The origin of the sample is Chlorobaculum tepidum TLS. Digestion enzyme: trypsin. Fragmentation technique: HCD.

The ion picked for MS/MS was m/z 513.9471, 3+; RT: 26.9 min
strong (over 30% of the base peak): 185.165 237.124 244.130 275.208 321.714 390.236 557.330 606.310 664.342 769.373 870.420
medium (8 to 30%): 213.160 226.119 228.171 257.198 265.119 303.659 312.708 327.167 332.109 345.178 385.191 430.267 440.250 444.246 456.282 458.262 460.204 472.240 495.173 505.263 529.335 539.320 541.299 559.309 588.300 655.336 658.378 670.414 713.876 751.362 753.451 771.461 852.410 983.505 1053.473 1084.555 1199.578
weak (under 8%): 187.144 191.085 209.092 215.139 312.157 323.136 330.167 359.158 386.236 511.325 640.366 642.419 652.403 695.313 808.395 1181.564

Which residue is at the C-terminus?
That is lysine (K).

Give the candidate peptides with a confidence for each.
#1 IVKDTITYTDDKK: 0.99

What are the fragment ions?
185.165 is a2+, 187.144 is int(TI-CO), 213.160 is b2+, 215.139 is int(TI), 228.171 is int(VK), 237.124 is int(TY-CO), 244.130 is y4-H2O++, 257.198 is y2-H2O+, 265.119 is int(TY), 275.208 is y2+, 303.659 is y5++, 312.157 is int(DTI-H2O), 327.167 is int(KDT-H2O), 330.167 is int(DTI), 332.109 is int(TDD), 345.178 is int(KDT), 359.158 is int(DDK), 385.191 is y6++, 386.236 is b7++, 390.236 is y3+, 444.246 is int(VKDT), 456.282 is b4+, 458.262 is int(KDTI), 460.204 is int(TDDK), 495.173 is int(YTDD), 505.263 is y4+, 529.335 is a5+, 539.320 is b5-H2O+, 557.330 is b5+, 588.300 is y5-H2O+, 606.310 is y5+, 642.419 is a6+, 652.403 is b6-H2O+, 655.336 is y11-H2O++, 664.342 is y11++, 670.414 is b6+, 713.876 is y12++, 751.362 is y6-H2O+, 753.451 is b7-H2O+, 769.373 is y6+, 771.461 is b7+, 852.410 is y7-H2O+, 870.420 is y7+, 983.505 is y8+, 1084.555 is y9+, 1181.564 is y10-H2O+, 1199.578 is y10+

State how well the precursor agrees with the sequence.
theoretical_mz=513.9470; error=+0.2 ppm.